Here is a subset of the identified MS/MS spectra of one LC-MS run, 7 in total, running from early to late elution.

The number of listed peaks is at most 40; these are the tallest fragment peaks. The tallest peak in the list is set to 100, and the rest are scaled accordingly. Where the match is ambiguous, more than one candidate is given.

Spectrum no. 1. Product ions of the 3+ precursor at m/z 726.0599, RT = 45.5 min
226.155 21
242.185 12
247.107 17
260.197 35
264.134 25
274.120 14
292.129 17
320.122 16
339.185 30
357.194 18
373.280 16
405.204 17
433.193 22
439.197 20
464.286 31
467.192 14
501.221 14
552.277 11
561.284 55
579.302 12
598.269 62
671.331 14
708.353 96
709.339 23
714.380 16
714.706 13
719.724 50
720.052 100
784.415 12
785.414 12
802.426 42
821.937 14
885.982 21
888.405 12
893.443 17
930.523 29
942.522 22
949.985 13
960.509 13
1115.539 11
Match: QYLKENELNIKNEADLIK selected as M+1 [fairly confident]
Assignments:
| m/z | ion |
|---|---|
| 260.197 | y2 |
| 373.280 | y3 |
| 802.426 | y7 |
| 930.523 | y8 |
| 821.937 | y14^2 |
| 885.982 | y15^2 |
| 942.522 | y16^2 |
| 292.129 | b2 |
| 242.185 | y2-H2O |
| 784.415 | y7-H2O |
| 274.120 | b2-H2O |
| 888.405 | b7-NH3 |
| 1115.539 | b9-NH3 |
| 893.443 | b15-NH3^2 |
| 949.985 | b16-NH3^2 |
| 264.134 | a2 |
| 719.724 | precursor-H2O^3 |
| 720.052 | precursor-NH3^3 |
| 785.414 | y7-H2O isotope |

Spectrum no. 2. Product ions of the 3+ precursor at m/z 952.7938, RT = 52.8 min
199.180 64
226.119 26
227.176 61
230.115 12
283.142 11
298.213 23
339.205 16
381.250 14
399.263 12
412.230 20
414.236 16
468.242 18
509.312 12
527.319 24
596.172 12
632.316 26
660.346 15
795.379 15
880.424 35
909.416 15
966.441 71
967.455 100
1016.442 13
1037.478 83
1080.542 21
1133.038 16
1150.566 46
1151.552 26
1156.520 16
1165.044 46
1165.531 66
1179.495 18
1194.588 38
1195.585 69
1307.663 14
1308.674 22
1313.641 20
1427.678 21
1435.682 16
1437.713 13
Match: ILATQPQIEEM(ox)SANYLAGNYGYGHAK selected as M+1 [fairly confident]
Assignments:
| m/z | ion |
|---|---|
| 412.230 | y4 |
| 632.316 | y6 |
| 795.379 | y7 |
| 909.416 | y8 |
| 966.441 | y9 |
| 1037.478 | y10 |
| 1150.566 | y11 |
| 1313.641 | y12 |
| 1427.678 | y13 |
| 1165.044 | y21^2 |
| 227.176 | b2 |
| 298.213 | b3 |
| 399.263 | b4 |
| 527.319 | b5 |
| 1133.038 | y21-CH4SO^2 |
| 1156.520 | y21-NH3^2 |
| 381.250 | b4-H2O |
| 509.312 | b5-H2O |
| 199.180 | a2 |
| 226.119 | int(QP) |
| 230.115 | int(TQ) |
| 339.205 | int(PQI) |
| 414.236 | int(LATQ) |
| 468.242 | int(PQIE) |

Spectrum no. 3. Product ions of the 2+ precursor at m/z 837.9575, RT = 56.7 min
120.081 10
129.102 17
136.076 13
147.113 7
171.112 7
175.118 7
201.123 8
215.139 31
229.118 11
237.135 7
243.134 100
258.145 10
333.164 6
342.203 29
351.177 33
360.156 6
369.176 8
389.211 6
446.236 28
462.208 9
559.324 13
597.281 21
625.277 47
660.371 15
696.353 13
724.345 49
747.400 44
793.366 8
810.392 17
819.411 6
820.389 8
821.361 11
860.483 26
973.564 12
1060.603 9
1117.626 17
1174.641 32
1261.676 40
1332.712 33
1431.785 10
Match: IEVASGGSLLSTLGNQK selected as M+1 [confident]
Assignments:
| m/z | ion |
|---|---|
| 147.113 | y1 |
| 389.211 | y3 |
| 446.236 | y4 |
| 559.324 | y5 |
| 660.371 | y6 |
| 747.400 | y7 |
| 860.483 | y8 |
| 973.564 | y9 |
| 1060.603 | y10 |
| 1117.626 | y11 |
| 1174.641 | y12 |
| 1261.676 | y13 |
| 1332.712 | y14 |
| 1431.785 | y15 |
| 243.134 | b2 |
| 342.203 | b3 |
| 129.102 | y1-H2O |
| 258.145 | y2-NH3 |
| 215.139 | a2 |
| 171.112 | int(VA) |
| 201.123 | int(SL) |
| 229.118 | int(EV) |

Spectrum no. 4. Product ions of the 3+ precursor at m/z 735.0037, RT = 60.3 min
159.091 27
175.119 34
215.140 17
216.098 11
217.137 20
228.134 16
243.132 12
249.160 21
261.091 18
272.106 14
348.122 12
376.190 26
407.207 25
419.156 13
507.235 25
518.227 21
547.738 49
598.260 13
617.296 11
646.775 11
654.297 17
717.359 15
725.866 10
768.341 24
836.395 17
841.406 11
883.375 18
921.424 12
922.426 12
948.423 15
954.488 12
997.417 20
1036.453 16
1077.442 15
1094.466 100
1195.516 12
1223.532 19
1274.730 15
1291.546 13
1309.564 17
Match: ASMEVVYINTPNDNFMSNR selected as M+1 [confident]
Assignments:
| m/z | ion |
|---|---|
| 175.119 | y1 |
| 376.190 | y3 |
| 507.235 | y4 |
| 654.297 | y5 |
| 768.341 | y6 |
| 883.375 | y7 |
| 997.417 | y8 |
| 1094.466 | y9 |
| 547.738 | y9^2 |
| 1195.516 | y10 |
| 598.260 | y10^2 |
| 1309.564 | y11 |
| 419.156 | b4 |
| 518.227 | b5 |
| 617.296 | b6 |
| 1077.442 | y9-NH3 |
| 1291.546 | y11-H2O |
| 646.775 | y11-NH3^2 |
| 948.423 | y16-NH3^2 |
| 272.106 | b3-H2O |
| 216.098 | int(NT) |
| 228.134 | int(IN) |
| 261.091 | int(ME) |
| 348.122 | int(SME) |

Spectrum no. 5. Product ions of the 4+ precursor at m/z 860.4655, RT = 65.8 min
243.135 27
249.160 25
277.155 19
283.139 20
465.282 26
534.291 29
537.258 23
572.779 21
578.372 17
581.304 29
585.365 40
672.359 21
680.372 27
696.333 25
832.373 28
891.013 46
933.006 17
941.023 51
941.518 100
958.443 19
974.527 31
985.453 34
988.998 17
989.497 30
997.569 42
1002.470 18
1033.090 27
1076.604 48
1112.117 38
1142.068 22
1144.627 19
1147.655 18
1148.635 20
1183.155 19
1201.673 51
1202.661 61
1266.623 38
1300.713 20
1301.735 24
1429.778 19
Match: LETQSLSQDAAAASANVNAAQVEVDKLKPLVEK selected as M+1 [fairly confident]
Assignments:
| m/z | ion |
|---|---|
| 585.365 | y5 |
| 891.013 | y16^2 |
| 997.569 | y18^2 |
| 1033.090 | y19^2 |
| 1076.604 | y20^2 |
| 1112.117 | y21^2 |
| 1147.655 | y22^2 |
| 1183.155 | y23^2 |
| 243.135 | b2 |
| 672.359 | b6 |
| 1002.470 | b9 |
| 985.453 | b9-NH3 |

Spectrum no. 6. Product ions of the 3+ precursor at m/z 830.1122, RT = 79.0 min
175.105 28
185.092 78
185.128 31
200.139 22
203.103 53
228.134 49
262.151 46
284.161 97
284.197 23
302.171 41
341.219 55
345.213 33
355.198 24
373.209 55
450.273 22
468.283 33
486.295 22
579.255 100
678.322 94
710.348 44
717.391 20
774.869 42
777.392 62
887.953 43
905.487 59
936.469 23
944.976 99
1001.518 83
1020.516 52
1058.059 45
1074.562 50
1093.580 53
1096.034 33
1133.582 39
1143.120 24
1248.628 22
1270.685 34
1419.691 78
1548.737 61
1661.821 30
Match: TTVALLNLLEGNDIDKVVGMESR selected as M+1 [confident]
Assignments:
| m/z | ion |
|---|---|
| 262.151 | y2 |
| 579.255 | y5 |
| 678.322 | y6 |
| 777.392 | y7 |
| 905.487 | y8 |
| 1020.516 | y9 |
| 1248.628 | y11 |
| 1419.691 | y13 |
| 710.348 | y13^2 |
| 1548.737 | y14 |
| 774.869 | y14^2 |
| 1661.821 | y15 |
| 887.953 | y16^2 |
| 944.976 | y17^2 |
| 1001.518 | y18^2 |
| 1058.059 | y19^2 |
| 1093.580 | y20^2 |
| 1143.120 | y21^2 |
| 203.103 | b2 |
| 302.171 | b3 |
| 373.209 | b4 |
| 486.295 | b5 |
| 936.469 | y17-NH3^2 |
| 185.092 | b2-H2O |
| 284.161 | b3-H2O |
| 355.198 | b4-H2O |
| 468.283 | b5-H2O |
| 175.105 | a2 |
| 345.213 | a4 |
| 185.128 | int(AL) |
| 200.139 | int(LN-CO) |
| 228.134 | int(LN) |
| 284.197 | int(VAL) |
| 341.219 | int(LLN) |

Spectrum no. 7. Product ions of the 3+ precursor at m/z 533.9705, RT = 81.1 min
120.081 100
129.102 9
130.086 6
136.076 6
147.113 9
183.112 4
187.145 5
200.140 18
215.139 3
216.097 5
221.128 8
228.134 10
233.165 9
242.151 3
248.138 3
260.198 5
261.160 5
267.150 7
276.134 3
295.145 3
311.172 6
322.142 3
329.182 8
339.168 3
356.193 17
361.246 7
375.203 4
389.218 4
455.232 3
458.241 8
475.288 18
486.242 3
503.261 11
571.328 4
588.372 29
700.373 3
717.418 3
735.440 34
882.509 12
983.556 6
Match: NLQFLTFFINTIK selected as M+1 [confident]
Assignments:
| m/z | ion |
|---|---|
| 147.113 | y1 |
| 260.198 | y2 |
| 361.246 | y3 |
| 475.288 | y4 |
| 588.372 | y5 |
| 735.440 | y6 |
| 882.509 | y7 |
| 983.556 | y8 |
| 228.134 | b2 |
| 356.193 | b3 |
| 503.261 | b4 |
| 129.102 | y1-H2O |
| 130.086 | y1-NH3 |
| 339.168 | b3-NH3 |
| 700.373 | b6-NH3 |
| 200.140 | a2 |
| 187.145 | int(LT-CO) |
| 215.139 | int(LT) |
| 216.097 | int(NT) |
| 233.165 | int(FL-CO) |
| 242.151 | int(LQ) |
| 248.138 | int(QF-CO) |
| 261.160 | int(FL) |
| 267.150 | int(FF-CO) |
| 276.134 | int(QF) |
| 295.145 | int(FF) |
| 311.172 | int(INT-H2O) |
| 329.182 | int(INT) |
| 375.203 | int(FIN) |
| 389.218 | int(LQF) |
| 120.081 | imm F |

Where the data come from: Source organism: Maribacter sp. MAR_2009_72. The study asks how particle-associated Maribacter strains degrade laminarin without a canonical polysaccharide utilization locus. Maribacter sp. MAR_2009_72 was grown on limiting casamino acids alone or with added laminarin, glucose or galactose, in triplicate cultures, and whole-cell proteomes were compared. Protease used: trypsin. Mass spectrometer: Q Exactive HF. Fragmentation method: HCD.